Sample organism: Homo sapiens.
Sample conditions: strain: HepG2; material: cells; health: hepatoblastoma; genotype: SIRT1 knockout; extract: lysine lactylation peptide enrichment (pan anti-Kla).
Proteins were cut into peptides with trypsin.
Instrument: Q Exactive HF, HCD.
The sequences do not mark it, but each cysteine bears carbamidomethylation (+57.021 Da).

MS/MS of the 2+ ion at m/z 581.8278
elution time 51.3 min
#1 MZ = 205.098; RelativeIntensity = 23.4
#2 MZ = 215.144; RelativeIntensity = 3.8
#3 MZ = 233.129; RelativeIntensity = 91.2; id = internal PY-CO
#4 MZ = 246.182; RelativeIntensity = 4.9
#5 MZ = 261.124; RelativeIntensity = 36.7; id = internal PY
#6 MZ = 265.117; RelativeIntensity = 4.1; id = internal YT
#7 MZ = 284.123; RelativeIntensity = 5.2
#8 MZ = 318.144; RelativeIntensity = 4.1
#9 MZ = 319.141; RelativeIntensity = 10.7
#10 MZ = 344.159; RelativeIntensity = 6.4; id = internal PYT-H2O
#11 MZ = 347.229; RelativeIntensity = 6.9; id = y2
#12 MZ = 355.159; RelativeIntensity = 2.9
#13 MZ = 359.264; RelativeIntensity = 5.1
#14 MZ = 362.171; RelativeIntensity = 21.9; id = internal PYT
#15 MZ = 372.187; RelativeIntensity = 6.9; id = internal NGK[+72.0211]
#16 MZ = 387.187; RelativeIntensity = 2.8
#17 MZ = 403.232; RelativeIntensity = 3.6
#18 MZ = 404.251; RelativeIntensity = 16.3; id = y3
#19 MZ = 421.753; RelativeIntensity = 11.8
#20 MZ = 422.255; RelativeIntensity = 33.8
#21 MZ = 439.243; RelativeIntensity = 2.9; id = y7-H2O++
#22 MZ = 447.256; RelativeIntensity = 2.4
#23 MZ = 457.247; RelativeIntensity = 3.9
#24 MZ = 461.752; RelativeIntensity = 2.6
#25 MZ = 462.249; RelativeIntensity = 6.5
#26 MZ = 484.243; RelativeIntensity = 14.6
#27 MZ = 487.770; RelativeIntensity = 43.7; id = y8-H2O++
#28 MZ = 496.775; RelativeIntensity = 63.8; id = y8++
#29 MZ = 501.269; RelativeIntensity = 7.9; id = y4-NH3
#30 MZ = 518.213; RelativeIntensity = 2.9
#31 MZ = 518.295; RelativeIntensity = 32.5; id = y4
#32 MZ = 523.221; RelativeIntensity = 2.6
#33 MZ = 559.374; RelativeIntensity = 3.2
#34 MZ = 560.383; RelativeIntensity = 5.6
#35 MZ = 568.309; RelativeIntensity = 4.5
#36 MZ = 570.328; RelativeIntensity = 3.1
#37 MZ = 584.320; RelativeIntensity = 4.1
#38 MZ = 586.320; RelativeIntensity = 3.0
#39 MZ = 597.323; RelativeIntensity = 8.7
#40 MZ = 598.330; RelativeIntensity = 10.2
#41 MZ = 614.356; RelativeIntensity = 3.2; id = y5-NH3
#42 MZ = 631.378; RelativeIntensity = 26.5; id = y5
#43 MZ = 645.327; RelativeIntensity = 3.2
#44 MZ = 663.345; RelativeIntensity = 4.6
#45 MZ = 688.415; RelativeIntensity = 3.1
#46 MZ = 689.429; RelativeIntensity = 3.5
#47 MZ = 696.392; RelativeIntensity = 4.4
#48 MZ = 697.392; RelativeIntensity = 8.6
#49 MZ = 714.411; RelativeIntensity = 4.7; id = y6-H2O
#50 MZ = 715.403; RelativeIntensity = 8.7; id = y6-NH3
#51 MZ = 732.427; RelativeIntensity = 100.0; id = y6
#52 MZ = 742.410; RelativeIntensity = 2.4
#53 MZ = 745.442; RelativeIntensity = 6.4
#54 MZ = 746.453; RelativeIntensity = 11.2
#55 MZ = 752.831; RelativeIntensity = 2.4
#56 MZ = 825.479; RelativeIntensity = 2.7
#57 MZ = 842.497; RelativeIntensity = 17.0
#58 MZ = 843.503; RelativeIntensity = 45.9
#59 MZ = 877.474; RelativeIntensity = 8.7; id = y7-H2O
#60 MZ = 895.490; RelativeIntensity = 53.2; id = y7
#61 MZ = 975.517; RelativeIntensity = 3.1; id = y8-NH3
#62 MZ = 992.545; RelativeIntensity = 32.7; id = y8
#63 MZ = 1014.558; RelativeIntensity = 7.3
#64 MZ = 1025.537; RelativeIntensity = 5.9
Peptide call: GIPYTLNGK[+72.0211]K, probability 85%
Modifications: lactylation on K9 | Formula: C53H87N13O16 | Theoretical neutral mass: 1161.6394 Da | Precursor mass error: +1.4 ppm | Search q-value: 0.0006 | Protein: Acetoacetyl-CoA synthetase (AACS, Q86V21) | Taxon: Homo sapiens | Observed mass: 1161.641 Da